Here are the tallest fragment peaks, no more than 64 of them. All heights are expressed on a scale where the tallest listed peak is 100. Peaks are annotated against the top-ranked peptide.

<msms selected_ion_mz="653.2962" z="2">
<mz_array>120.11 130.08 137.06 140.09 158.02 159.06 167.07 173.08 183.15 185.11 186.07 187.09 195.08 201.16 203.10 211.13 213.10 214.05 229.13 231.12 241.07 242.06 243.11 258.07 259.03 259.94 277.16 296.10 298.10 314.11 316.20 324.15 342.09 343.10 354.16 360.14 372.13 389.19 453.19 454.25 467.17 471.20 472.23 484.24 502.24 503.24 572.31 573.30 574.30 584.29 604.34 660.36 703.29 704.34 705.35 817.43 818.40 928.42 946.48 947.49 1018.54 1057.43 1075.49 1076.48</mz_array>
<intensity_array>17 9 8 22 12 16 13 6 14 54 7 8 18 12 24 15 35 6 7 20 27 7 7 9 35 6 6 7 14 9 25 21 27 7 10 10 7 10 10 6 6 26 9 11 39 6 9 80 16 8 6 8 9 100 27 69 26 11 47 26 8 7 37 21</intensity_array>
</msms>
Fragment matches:
W immonium	159.06
y1-H2O+	167.07
y1+	185.11
a2+	203.10
b2-H2O+	213.10
b2+	231.12
y2-H2O+	298.10
y2+	316.20
b3-H2O+	342.09
b3+	360.14
b4-H2O+	471.20
b4-H2O+ M+1	472.23
y3-H2O+	484.24
y3+	502.24
y3+ M+1	503.24
y4+	573.30
y4+ M+1	574.30
b5-H2O+	584.29
y5+	704.34
y5+ M+1	705.35
y6+	817.43
y6+ M+1	818.40
y7-H2O+	928.42
y7+	946.48
y7+ M+1	947.49
y8-H2O+	1057.43
y8+	1075.49
y8+ M+1	1076.48
Candidate sequences: {"ETEELMAWMR[+10.0083]": "99%"}
Mass error: +0.8 ppm; Share of listed intensity explained: 67%; Source protein: Heat shock protein 75 kDa, mitochondrial (TRAP1, Q12931); Location: 578-587; Protein's organism: Homo sapiens; Precursor neutral mass: 1304.578 Da; Order taken from the database: E1-T2

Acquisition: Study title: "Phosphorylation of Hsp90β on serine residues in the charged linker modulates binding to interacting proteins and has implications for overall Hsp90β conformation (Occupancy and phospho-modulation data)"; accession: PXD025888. Origin (species): Homo sapiens. Recorded on Orbitrap Fusion. Fragment masses are of low resolution, good to about 0.5 m/z.